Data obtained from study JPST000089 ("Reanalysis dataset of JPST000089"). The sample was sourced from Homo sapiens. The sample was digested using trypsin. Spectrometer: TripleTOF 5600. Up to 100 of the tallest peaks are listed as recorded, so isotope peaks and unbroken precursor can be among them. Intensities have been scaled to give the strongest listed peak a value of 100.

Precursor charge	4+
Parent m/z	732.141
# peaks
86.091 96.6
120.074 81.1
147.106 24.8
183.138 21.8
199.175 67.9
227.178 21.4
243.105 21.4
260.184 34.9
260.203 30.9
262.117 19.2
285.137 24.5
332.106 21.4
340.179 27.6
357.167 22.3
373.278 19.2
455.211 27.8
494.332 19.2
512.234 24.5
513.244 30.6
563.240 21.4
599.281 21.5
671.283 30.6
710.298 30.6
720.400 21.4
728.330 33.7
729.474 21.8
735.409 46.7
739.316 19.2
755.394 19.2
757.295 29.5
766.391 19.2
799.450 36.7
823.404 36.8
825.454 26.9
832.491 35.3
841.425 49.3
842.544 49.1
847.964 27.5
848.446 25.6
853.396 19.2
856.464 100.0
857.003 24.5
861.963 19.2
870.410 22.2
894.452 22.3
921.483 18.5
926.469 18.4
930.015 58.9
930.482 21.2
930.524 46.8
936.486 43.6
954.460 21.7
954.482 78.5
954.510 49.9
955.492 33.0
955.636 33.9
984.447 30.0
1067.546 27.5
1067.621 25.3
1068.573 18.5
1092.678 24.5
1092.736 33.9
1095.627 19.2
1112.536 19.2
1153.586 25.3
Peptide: IIGPLEDSELFNQDDFHLLENIILK
Confidence: 0.90
Intensity explained: 30% | Backbone bonds with an ion: 13 of 24 | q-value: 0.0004 | From protein: UDP-glucose:glycoprotein glucosyltransferase 1 (UGGT1, Q9NYU2) | Residues: 899-923 | Taxon: Homo sapiens | Observed mass: 2924.535 Da | Order taken from the database: G3-L5, E6-S8, D14-F16, L19-I22, L24-K25
Peak labels:
| m/z | ion |
|---|---|
| 227.18 | b2 |
| 260.20 | y2 |
| 373.28 | y3 |
| 494.33 | b5 |
| 720.40 | b7-H2O |
| 735.41 | y12++ |
| 799.45 | y13++ |
| 825.45 | b8 |
| 842.54 | y7 |
| 856.46 | y14++ |
| 921.48 | y15-NH3++ |
| 936.49 | b9-H2O |
| 954.48 | b9 |
| 955.49 | b9 iso1 |
| 955.64 | y8 |
| 1067.55 | b10 |
| 1092.68 | y9 |